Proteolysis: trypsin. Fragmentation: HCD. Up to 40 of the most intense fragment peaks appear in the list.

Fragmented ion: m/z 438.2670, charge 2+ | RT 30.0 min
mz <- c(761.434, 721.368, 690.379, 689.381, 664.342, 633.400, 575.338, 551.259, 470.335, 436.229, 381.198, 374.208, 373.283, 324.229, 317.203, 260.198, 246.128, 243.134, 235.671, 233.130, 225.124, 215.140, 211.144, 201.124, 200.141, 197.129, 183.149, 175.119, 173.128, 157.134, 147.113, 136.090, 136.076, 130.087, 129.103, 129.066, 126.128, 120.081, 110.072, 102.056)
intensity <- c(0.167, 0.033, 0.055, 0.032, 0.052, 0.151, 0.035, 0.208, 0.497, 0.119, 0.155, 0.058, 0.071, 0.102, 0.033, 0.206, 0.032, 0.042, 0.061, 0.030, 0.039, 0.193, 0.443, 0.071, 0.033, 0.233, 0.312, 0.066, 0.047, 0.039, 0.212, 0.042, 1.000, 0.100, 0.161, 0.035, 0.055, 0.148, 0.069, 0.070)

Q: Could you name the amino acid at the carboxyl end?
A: K, that is, lysine.

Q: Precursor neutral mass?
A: That works out to 874.519 Da: (m/z − 1.00728) × 2.

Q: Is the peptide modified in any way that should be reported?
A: No, none to report.

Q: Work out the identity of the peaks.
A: 102.056 -> a1; 129.103 -> y1-H2O; 130.087 -> y1-NH3; 136.076 -> immonium Y; 147.113 -> y1; 183.149 -> int. PL-CO; 211.144 -> int. PL; 215.140 -> a2; 225.124 -> b2-H2O; 235.671 -> y4²⁺; 243.134 -> b2; 260.198 -> y2; 317.203 -> y5²⁺; 324.229 -> int. PLI; 373.283 -> y3; 374.208 -> int. LYP; 470.335 -> y4; 633.400 -> y5

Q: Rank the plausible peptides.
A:
- ELYPLIK, probability 0.99

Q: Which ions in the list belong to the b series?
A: b2.